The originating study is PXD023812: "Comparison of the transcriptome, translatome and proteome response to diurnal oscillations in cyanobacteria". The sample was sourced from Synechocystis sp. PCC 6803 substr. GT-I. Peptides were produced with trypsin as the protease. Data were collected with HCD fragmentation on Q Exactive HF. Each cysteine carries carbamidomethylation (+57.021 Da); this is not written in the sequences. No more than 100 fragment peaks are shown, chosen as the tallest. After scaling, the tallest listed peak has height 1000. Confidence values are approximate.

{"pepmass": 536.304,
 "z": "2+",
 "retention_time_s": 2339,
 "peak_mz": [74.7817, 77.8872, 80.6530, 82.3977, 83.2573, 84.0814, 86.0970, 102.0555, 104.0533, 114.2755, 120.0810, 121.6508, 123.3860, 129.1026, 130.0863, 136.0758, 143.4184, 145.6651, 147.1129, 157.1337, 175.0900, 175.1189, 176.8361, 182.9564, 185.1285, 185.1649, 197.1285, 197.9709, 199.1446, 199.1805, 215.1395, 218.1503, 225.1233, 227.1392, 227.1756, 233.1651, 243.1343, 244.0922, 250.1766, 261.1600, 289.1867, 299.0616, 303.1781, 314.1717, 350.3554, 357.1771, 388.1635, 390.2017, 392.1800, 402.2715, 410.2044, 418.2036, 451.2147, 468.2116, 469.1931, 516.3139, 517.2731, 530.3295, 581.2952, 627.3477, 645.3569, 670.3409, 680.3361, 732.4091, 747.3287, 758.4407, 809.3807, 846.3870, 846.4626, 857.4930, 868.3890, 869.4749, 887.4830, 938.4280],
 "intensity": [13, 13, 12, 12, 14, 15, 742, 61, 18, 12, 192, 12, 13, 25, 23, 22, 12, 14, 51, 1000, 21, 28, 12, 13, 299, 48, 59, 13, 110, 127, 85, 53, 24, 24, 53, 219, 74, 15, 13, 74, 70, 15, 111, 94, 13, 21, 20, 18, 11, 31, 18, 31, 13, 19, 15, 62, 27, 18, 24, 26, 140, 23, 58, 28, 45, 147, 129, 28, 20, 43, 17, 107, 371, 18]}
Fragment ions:
y1 +K 147.1129
y2 +A 218.1503
y3 +A 289.1867
y4 +L 402.2715
y5 +N 516.3139
y6 +E 645.3569
y7 +L 758.4407
y8 +E 887.4830
b2 +AI 185.1285
b3 +E 314.1717
b6 +LEN 670.3409
y1-18 129.1026
y1-17 130.0863
y6-18 627.3477
y8-18 869.4749
a2 157.1337
int(IE-28) 215.1395
int(IE-18) 225.1233
int(IE) 243.1343
int(EN) 244.0922
int(LEN) 357.1771
imm. K-17 84.0814
imm. L/I 86.0970
imm. E 102.0555
Top hit: AIELENLAAK (prob. 0.99)
Elemental formula: C47H82N12O16; Cleavages seen: 8 of 9; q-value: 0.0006; Precursor neutral mass: 1070.593 Da; Order not fixed by the main ion series: A1-I2
Probably mixed in: FLEYVDAGR (2+, m/z 535.27): y1 175.1189, b2 261.1600, y3 303.1781, b3 390.2017, y4 418.2036, y5 517.2731, y6 680.3361, y7 809.3807